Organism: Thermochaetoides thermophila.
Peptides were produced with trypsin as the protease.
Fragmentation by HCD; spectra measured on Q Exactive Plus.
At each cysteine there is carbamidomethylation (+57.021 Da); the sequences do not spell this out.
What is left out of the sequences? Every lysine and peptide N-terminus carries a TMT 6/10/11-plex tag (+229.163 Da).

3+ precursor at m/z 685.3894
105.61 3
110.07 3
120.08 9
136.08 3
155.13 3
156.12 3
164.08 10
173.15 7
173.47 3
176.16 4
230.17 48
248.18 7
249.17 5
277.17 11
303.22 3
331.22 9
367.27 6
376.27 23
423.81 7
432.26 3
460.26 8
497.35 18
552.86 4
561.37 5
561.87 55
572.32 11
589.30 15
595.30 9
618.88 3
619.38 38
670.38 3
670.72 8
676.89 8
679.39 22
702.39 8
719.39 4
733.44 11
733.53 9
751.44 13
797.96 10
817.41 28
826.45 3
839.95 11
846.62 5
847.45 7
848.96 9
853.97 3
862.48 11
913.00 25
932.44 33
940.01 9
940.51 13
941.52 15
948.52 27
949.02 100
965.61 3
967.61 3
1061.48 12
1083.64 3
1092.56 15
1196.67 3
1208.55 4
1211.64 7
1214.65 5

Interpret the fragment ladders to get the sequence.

Converting the precursor at m/z 685.3894 (3+) to neutral mass gives 2053.146 Da.

Stepping through the y ions from the C-terminus, beginning from water plus a proton (19.018):
y1 376.27: +357.25 = K(+229.16)
y2 733.53: +357.26 = K(+229.16)
y3 846.62: +113.09 = L/I
Mass difference, last y ion to MH+: 1207.53 = a gap (residues unknown)

Starting from a proton (1.007), the b series reads from the N-terminus:
b1 331.22: +330.21 = T with the terminal +229.16
b2 460.26: +129.04 = E
b3 589.30: +129.04 = E
b4 702.39: +113.09 = L/I
b5 817.41: +115.02 = D
b6 932.44: +115.03 = D
b7 1061.48: +129.04 = E
b8 1208.55: +147.07 = F
Subtract the last b ion from the whole peptide (MH+, less water): 827.59 = a gap (residues unknown)

We match the spectrum to TEEIDDEFLKK, calculated mass 2053.155 Da. The steps do not tell L from I, so the letters chosen there are not shown by the ladders.

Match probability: 99%
Peak labels: {"y1": 376.27, "y2": 733.53, "y2++": 367.27, "y3": 846.62, "y3++": 423.81, "y4++": 497.35, "y5++": 561.87, "y6++": 619.38, "y7++": 676.89, "y8++": 733.44, "y9++": 797.96, "y10++": 862.48, "b1": 331.22, "b2": 460.26, "b3": 589.30, "b4": 702.39, "b5": 817.41, "b6": 932.44, "b7": 1061.48, "b8": 1208.55, "b10++": 839.95, "y5-H2O++": 552.86, "a1": 303.22, "a2": 432.26, "precursor-H2O+++": 679.39, "immonium F": 120.08, "whole tag": 230.17}